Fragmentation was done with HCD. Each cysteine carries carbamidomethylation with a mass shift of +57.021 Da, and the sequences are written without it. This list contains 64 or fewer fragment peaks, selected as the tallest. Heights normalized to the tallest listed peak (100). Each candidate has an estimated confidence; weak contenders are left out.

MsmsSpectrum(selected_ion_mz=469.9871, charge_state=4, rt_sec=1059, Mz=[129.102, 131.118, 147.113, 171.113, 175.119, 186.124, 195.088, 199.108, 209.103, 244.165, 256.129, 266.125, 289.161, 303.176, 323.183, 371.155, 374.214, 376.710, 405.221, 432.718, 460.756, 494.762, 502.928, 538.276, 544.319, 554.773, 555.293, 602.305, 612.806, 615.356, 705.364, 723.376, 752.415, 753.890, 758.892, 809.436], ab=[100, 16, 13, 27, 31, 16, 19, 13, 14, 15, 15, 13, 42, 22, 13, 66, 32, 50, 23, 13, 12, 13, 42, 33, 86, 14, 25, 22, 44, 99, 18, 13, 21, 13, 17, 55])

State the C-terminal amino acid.
R = arginine.

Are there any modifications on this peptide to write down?
Yes, the peptide bears deamidation on N8.

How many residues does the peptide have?
The peptide has 20 residues.

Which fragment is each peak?
175.12 (y1 +R), 303.18 (y3 +GA), 374.21 (y4 +A), 544.32 (y6 +GL), 615.36 (y7 +A), 752.42 (y8 +H), 376.71 (y8++), 809.44 (y9 +G), 405.22 (y9++), 555.29 (y12++ +GDK), 612.81 (y13++ +N[Deamidated]), 705.36 (y15++ +GK), 753.89 (y16++ +P), 502.93 (y16+++), 199.11 (b2 +PT), 256.13 (b3 +G), 371.16 (b4 +D), 460.76 (y10-NH3++), 171.11 (a2), 186.12 (internal-GK), 195.09 (internal-GH), 209.10 (internal-HA), 266.13 (internal-GHA), 323.18 (internal-KGH)

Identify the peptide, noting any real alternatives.
PTGDPGKN[Deamidated]GDKGHAGLAGAR
Match confidence: 0.99

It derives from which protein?
Collagen alpha-2(I) chain (COL1A2, P08123), residues 500 to 519.

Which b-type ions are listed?
b2, b3 and b4.